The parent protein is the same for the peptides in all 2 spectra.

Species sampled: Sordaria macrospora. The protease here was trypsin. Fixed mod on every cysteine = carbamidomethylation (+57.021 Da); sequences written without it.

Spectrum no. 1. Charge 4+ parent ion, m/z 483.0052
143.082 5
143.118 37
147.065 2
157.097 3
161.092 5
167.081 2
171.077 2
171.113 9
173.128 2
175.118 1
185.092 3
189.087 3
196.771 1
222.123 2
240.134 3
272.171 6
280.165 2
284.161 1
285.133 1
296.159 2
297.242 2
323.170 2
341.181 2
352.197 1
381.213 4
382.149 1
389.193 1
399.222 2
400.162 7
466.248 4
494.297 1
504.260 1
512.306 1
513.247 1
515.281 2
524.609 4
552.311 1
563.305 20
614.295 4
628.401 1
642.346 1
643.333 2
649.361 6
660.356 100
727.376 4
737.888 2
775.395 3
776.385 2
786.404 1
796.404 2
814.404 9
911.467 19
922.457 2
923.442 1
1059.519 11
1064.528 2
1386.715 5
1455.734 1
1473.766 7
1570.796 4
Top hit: GLSTPSLTIHFDPPGHPR [almost certain, 99%]
Ions assigned: a2 = 143.118 | int PS-CO = 157.097 | int ST-CO = 161.092 | int PS-H2O = 167.081 | int ST-H2O = 171.077 | b2 = 171.113 | y1 = 175.118 | int PS = 185.092 | int ST = 189.087 | b3-H2O = 240.134 | y2 = 272.171 | int HF = 285.133 | b4-H2O = 341.181 | int TIH = 352.197 | int PPGH = 389.193 | int LSTP = 399.222 | int HFD = 400.162 | y4 = 466.248 | int PSLTI = 512.306 | int IHFD = 513.247 | y5 = 563.305 | y6-NH3 = 643.333 | y6 = 660.356 | y7 = 775.395 | y8 = 922.457 | y9 = 1059.519 | y12 = 1386.715 | y13-H2O = 1455.734 | y13 = 1473.766 | y14 = 1570.796

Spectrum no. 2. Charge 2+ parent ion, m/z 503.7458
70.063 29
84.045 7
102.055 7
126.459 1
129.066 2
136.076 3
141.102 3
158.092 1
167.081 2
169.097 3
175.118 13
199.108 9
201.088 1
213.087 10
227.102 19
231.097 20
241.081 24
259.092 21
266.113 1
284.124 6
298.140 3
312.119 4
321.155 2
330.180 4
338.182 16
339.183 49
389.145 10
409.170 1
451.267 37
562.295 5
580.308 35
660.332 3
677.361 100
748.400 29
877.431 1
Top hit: EEAPELYR [almost certain, 99%]
Ions assigned: imm(P) = 70.063 | imm(E-H2O) = 84.045 | a1 = 102.055 | imm(Y) = 136.076 | int AP-CO = 141.102 | y1-NH3 = 158.092 | int AP = 169.097 | y1 = 175.118 | int PE-CO = 199.108 | int EA = 201.088 | int PE = 227.102 | a2 = 231.097 | b2-H2O = 241.081 | b2 = 259.092 | int EAP = 298.140 | b3-H2O = 312.119 | y2-NH3 = 321.155 | y5-H2O 2+ = 330.180 | y2 = 338.182 | y5 2+ = 339.183 | b4-H2O = 409.170 | y3 = 451.267 | y4-H2O = 562.295 | y4 = 580.308 | y5-NH3 = 660.332 | y5 = 677.361 | y6 = 748.400 | y7 = 877.431

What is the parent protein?
DUF7907 domain-containing protein (SMACR_09233, A0A8S8ZDT7).

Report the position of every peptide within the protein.
GLSTPSLTIHFDPPGHPR (134-151), EEAPELYR (177-184).

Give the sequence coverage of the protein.
26 of 259 residues, which is 10%.